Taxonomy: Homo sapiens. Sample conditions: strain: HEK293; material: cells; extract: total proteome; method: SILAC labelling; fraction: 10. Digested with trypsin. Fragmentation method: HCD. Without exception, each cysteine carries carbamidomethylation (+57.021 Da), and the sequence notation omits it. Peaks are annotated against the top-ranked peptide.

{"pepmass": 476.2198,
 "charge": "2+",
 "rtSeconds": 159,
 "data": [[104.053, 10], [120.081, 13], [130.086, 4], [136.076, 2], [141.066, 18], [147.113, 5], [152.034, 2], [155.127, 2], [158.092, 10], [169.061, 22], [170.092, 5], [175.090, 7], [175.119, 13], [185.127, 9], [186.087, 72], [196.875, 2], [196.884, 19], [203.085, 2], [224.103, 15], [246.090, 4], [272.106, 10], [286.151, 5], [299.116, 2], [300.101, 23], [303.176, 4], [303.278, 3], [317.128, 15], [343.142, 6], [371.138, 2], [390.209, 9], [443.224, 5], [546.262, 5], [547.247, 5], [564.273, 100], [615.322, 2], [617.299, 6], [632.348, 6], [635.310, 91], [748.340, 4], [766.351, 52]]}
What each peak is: 175.119 y1; 303.176 y2; 390.209 y3; 564.273 y5; 635.310 y6; 766.351 y7; 186.087 b2; 317.128 b3; 286.151 y2-NH3; 546.262 y5-H2O; 547.247 y5-NH3; 617.299 y6-H2O; 748.340 y7-H2O; 169.061 b2-NH3; 299.116 b3-H2O; 300.101 b3-NH3; 371.138 b4-NH3; 158.092 a2; 175.090 int(MA-CO); 203.085 int(MA); 246.090 int(NM); 104.053 imm. M
Peptide call: ANMASSSQR
Posterior probability: 0.99
Mods: none | Theoretical neutral mass: 950.4240 Da | Mass error: +1.1 ppm | Matched intensity: 78% | Cleavages seen: 6 of 8 | From protein: Centrin-2 (CETN2, P41208) | Location: 8-16 | Species: Homo sapiens | Precursor neutral mass: 950.425 Da